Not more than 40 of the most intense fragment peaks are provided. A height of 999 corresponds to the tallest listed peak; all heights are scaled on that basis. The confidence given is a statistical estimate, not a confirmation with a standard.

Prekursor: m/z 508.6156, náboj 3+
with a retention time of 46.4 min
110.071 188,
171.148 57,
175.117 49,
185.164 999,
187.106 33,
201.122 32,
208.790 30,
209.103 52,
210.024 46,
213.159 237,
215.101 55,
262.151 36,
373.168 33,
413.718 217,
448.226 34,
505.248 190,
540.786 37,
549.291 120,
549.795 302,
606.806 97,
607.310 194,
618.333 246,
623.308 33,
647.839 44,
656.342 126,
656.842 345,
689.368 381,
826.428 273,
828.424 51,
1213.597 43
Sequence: LVVDTGLHALGWSR
Est. probability: 0.99
Modified residues: none
Calculated mass: 1522.8256 Da
Error: -0.4 ppm
Backbone bonds with an ion: 10 of 13
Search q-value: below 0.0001
From protein: DUF885 domain-containing protein (RAM_15115, A0A9R0NVR3)
Annotated peaks:
- 110.071: Imm-H
- 175.117: y1
- 185.164: a2
- 187.106: int. VD-CO
- 209.103: int. HA
- 213.159: b2
- 215.101: int. VD
- 262.151: y2
- 373.168: int. VDTG
- 413.718: y7++
- 448.226: y3
- 505.248: y4
- 540.786: y10-NH3++
- 549.291: y10++
- 606.806: y11++
- 618.333: y5
- 656.342: y12++
- 689.368: y6
- 826.428: y7

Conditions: In terms of species, the sample is from Amycolatopsis mediterranei S699. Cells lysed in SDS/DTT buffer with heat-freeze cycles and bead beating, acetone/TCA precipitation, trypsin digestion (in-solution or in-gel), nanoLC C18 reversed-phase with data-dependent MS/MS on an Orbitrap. Conditions of this sample: material: cells. Enzyme used for proteolysis: trypsin. Analysis was carried out on Q Exactive.